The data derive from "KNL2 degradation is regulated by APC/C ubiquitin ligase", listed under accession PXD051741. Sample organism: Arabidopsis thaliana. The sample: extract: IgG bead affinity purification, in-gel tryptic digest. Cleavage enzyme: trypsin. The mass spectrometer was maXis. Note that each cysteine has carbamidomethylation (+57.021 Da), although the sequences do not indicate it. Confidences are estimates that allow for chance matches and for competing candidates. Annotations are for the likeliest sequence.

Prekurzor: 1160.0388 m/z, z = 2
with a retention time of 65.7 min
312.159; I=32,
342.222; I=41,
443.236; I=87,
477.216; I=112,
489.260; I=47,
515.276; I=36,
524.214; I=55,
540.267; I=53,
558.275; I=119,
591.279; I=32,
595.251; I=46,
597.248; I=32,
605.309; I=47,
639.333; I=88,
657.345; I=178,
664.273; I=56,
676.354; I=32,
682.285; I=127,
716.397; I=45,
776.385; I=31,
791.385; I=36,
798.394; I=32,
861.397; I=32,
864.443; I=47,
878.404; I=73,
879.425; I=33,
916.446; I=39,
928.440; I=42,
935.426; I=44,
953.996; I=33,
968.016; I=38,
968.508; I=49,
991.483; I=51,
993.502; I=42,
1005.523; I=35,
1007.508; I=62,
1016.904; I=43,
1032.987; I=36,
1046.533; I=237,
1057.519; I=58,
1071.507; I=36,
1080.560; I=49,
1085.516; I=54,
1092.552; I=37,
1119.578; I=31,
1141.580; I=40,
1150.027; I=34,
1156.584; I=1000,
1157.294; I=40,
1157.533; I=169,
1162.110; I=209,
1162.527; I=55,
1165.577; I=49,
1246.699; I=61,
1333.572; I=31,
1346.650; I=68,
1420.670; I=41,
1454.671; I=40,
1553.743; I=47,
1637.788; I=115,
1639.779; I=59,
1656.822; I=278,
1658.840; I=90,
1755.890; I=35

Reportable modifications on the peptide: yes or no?
The answer is no.

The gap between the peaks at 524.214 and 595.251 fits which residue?
The distance between the peaks is 71.037, which fits the residue mass of alanine (A), 71.037.

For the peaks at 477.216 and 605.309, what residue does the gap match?
Delta = 128.093; match: lysine (K) (residue mass 128.095).

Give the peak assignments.
y4 (477.216), b4 (524.214), b5 (595.251), y5 (605.309), b6-H2O (664.273), y6 (676.354), b6 (682.285), y7 (791.385), b8 (878.404), b9 (991.483), b20++ (1085.516), b10 (1092.552), b11-NH3 (1162.527), y15 (1637.788)

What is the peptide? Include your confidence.
1) FNDFASPVLTSSDFDAKPMVM 99%

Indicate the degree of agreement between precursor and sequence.
A theoretical m/z of 1160.0372 puts the error at +1.4 ppm.